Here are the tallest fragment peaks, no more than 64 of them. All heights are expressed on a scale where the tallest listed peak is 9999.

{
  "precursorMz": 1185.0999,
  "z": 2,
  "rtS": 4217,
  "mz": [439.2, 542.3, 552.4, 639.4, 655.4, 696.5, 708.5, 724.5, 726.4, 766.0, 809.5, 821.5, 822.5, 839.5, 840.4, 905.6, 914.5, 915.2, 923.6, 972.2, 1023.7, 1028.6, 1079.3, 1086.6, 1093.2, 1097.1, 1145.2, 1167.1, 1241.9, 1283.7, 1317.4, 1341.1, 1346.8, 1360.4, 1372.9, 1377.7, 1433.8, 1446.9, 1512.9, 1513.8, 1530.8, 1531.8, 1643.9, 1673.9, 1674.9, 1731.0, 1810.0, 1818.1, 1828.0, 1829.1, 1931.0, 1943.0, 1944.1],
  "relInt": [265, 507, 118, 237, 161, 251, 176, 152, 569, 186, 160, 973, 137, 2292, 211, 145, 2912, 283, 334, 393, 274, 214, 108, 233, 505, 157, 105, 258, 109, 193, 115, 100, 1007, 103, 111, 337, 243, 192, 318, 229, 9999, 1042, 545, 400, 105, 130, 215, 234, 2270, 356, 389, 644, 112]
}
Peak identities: y13 = 1530.8 | y16(2+) = 914.5 | b8 = 839.5 | y16 = 1828.0 | y13+i = 1531.8 | y11 = 1346.8 | b8-H2O = 821.5 | y17 = 1943.0 | b7 = 726.4 | y14 = 1643.9 | b5 = 542.3 | y19(2+) = 1093.2 | b15 = 1673.9 | y17(2+) = 972.2 | b18 = 1931.0 | y16+i = 1829.1 | y8 = 923.6 | y13-H2O = 1512.9 | b10 = 1023.7 | y3 = 439.2 | y6 = 696.5 | y12 = 1433.8 | b17 = 1818.1 | y9 = 1086.6 | y16-H2O = 1810.0 | y18(2+) = 1028.6 | b8+i = 840.4 | b13 = 1446.9 | y7 = 809.5 | b8-H2O+i = 822.5 | y4 = 552.4 | y17+i = 1944.1 | b15+i = 1674.9
Top candidate: AIEIDPSLPSPYYNLGSIYEK
Match confidence: very high
Elemental formula: C110H165N23O35
Mass error: +0.6 ppm
Share of listed intensity explained: 89%
Cleavages seen: 14 of 20
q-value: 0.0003
Order not fixed by the main ion series: A1-I2, P6-S7, P11-Y12, G16-S17, Y19-K21

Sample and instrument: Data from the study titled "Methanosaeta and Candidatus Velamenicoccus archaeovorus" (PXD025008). Sample details: run type: fraction series; organism: Methanosaeta and Candidatus Velamenicoccus archaeovorus (enrichment culture); material: cells; medium: methanogenic medium with limonene as carbon source; fraction: gel slice 10. Digestion: trypsin. MS/MS on LTQ Orbitrap Velos, fragmentation by CID. Fragment masses are of low resolution, good to about 0.5 m/z.